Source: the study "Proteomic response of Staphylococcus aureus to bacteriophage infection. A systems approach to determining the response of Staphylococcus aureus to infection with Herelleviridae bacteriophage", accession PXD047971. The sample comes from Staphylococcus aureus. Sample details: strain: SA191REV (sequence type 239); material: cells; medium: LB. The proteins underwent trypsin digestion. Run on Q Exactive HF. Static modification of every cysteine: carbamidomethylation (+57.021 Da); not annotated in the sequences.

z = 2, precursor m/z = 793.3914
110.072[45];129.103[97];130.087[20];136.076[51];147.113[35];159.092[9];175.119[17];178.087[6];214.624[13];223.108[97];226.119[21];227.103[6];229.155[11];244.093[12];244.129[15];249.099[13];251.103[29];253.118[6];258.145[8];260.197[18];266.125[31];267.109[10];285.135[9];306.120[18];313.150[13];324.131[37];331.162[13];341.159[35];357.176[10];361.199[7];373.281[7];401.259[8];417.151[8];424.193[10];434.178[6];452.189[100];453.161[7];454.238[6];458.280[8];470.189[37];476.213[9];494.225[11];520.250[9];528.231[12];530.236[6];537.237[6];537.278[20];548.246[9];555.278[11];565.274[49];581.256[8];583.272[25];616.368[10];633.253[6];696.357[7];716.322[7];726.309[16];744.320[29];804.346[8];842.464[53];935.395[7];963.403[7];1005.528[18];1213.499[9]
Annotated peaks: 147.11 y1, 260.20 y2, 373.28 y3, 616.37 y5, 842.46 y7, 1005.53 y8, 251.10 b2, 453.16 b4, 581.26 b5, 744.32 b6, 1213.50 b10, 129.10 y1-H2O, 130.09 y1-NH3, 726.31 b6-H2O, 223.11 a2, 716.32 a6, 313.15 internal SDK-H2O, 331.16 internal SDK, 357.18 internal NEI, 470.19 internal PENE, 494.23 internal YSDK, 583.27 internal PENEI, 696.36 internal PENEII, 136.08 Imm-Y
Candidate peptides:
#1 SYSDKYPENEIIK [0.99]
Modifications: none; Chemical formula: C71H108N16O25; Precursor error: +0.7 ppm; Explained intensity: 50%; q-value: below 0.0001; Order not fixed by the main ion series: S1-Y2, S3-D4, P7-E8, N9-E10